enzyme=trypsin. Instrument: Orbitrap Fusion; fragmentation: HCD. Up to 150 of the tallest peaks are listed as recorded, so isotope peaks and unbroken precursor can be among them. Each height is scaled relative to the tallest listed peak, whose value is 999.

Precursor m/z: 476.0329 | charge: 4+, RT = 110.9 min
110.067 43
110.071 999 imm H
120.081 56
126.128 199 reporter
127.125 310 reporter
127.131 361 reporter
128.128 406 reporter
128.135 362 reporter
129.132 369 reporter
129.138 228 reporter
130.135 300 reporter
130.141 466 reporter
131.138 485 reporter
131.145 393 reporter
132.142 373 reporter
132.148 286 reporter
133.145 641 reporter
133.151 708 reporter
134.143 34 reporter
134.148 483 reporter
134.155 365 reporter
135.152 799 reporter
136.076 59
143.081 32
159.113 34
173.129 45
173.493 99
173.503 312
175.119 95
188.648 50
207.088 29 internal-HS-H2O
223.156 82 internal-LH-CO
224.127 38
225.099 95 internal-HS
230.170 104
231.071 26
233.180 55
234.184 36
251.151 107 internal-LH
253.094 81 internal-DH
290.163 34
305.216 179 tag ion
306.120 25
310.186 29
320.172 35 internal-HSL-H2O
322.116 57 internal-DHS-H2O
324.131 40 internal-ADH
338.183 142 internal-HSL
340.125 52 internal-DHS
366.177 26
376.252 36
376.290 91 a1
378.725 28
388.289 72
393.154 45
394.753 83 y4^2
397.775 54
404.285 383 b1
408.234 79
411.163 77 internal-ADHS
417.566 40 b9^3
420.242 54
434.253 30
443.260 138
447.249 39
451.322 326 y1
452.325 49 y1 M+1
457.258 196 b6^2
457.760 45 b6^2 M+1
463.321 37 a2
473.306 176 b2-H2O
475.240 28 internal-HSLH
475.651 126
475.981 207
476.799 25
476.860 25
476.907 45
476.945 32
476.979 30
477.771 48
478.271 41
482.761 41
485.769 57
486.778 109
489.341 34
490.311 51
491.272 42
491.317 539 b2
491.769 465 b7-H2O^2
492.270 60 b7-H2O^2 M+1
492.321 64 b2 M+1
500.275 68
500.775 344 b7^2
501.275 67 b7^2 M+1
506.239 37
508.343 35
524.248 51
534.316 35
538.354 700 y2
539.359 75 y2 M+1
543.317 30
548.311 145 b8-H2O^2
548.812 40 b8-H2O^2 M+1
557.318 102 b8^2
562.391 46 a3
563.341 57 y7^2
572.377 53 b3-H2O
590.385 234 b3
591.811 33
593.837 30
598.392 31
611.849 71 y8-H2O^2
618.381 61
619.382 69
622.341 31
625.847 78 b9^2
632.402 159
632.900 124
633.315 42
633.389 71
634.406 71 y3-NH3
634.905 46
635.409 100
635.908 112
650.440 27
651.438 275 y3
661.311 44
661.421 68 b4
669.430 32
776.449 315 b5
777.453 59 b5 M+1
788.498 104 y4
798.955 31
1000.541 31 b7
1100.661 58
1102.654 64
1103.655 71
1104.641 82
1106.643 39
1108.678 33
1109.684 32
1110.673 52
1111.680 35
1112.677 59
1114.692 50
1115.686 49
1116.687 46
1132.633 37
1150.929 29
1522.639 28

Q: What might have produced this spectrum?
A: [TMTpro]-VSVADHSLHLSK[TMTpro]
Estimated confidence: confident, 99%
Alternative assignments: none in contention